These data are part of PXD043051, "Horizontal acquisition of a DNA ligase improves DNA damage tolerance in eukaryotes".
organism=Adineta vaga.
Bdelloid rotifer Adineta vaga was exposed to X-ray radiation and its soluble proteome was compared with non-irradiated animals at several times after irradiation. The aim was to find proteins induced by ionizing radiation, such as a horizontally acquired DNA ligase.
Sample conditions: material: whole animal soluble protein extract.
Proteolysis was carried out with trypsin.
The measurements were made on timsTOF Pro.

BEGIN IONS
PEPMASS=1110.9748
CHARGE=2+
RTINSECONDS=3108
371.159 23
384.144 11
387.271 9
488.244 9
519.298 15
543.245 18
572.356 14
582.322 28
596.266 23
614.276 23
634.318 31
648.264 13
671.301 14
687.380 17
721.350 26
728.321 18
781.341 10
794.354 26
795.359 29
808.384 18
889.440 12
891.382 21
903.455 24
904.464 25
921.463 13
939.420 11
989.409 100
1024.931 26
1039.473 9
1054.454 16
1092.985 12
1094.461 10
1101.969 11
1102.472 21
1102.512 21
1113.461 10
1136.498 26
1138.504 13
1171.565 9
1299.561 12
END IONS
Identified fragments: 371.16 = int APSD; 519.30 = y4; 543.25 = b6; 596.27 = b7-H2O; 614.28 = b7; 634.32 = y5; 671.30 = b8; 728.32 = b9; 794.35 = y6; 891.38 = b10; 989.41 = y17^2; 1024.93 = y18^2; 1054.45 = b11; 1101.97 = p-H2O^2; 1102.47 = p-NH3^2
Hits:
1. ATAPSDAGGYYC(+57.02)NVC(+57.02)DC(+57.02)IVK (prob. 0.99)
Modified residues: carbamidomethylation on C12, carbamidomethylation on C15 and carbamidomethylation on C17
Calculated mass: 2219.9286 Da
Matched intensity: 50%
Measured neutral mass: 2219.935 Da